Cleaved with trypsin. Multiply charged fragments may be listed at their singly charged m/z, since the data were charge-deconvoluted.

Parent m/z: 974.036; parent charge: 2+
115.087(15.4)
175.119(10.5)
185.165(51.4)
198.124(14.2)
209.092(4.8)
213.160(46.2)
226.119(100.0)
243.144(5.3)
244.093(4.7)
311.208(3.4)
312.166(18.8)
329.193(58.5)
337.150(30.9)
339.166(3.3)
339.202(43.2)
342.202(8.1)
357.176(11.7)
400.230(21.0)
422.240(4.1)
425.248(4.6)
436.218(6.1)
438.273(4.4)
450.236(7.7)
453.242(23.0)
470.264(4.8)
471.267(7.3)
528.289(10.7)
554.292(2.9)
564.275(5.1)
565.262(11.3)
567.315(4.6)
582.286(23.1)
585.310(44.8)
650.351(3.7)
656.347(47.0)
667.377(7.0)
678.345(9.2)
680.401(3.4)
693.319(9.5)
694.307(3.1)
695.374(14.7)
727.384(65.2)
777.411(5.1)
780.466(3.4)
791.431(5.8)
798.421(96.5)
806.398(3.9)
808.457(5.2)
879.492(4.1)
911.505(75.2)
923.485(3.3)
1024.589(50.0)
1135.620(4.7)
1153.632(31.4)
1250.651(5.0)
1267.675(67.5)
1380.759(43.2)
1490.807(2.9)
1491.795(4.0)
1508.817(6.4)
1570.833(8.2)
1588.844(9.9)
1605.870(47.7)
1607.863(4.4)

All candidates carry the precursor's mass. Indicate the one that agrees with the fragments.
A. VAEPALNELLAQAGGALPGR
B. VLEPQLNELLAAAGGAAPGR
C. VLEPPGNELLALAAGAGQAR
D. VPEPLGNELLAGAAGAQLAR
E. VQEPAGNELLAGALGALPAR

B.

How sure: 0.99
Peaks accounted for:
175.119	y1
185.165	a2
198.124	internal-PQ-CO
213.160	b2
226.119	internal-PQ
244.093	internal-NE
312.166	y3-NH3
329.193	y3
339.166	internal-LNE-H2O
339.202	internal-PQL
342.202	b3
357.176	internal-LNE
400.230	y4
453.242	internal-PQLN
470.264	internal-LNEL
471.267	y5
528.289	y6
567.315	b5
582.286	internal-PQLNE
585.310	y7
656.347	y8
680.401	b6
695.374	internal-PQLNEL
727.384	y9
777.411	b7-NH3
798.421	y10
911.505	y11
923.485	b8
1024.589	y12
1135.620	y13-H2O
1153.632	y13
1250.651	y14-NH3
1267.675	y14
1380.759	y15
1490.807	y16-H2O
1491.795	y16-NH3
1508.817	y16
1588.844	y17-NH3
1605.870	y17